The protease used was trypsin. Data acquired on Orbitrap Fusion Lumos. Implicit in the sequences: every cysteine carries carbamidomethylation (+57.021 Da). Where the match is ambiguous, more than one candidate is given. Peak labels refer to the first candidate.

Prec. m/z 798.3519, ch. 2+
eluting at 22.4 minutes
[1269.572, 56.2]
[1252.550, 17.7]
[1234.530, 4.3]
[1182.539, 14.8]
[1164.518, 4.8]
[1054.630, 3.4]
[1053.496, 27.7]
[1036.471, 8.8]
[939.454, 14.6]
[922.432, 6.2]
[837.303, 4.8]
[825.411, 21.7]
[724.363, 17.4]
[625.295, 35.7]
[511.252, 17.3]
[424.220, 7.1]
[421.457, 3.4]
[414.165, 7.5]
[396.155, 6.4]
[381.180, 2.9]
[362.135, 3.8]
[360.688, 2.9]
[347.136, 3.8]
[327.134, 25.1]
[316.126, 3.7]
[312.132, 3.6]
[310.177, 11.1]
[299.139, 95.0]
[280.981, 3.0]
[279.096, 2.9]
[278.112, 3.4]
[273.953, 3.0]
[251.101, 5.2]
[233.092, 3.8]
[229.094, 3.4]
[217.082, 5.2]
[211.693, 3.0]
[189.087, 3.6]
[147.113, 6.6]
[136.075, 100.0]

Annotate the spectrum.
136.075 = imm(Y), 147.113 = y1, 189.087 = int. SE-CO, 217.082 = int. SE, 229.094 = int. NN, 233.092 = int. YS-H2O, 251.101 = int. YS, 278.112 = int. NY, 299.139 = a2, 310.177 = y2, 316.126 = int. NSN, 327.134 = b2, 396.155 = b3-H2O, 414.165 = b3, 424.220 = y3, 511.252 = y4, 625.295 = y5, 724.363 = y6, 825.411 = y7, 922.432 = y8-NH3, 939.454 = y8, 1036.471 = y9-NH3, 1053.496 = y9, 1182.539 = y10, 1252.550 = y11-NH3, 1269.572 = y11

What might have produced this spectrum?
YYSENNTVNSNYK
P(correct): 99%

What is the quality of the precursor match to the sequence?
Referenced to the computed m/z of 798.3523, the error is -0.4 ppm.

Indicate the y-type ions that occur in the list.
y1, y2, y3, y4, y5, y6, y7, y8, y9, y10 and y11.

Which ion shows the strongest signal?
m/z 136.075 is identified as imm(Y), representing the immonium ion of tyrosine.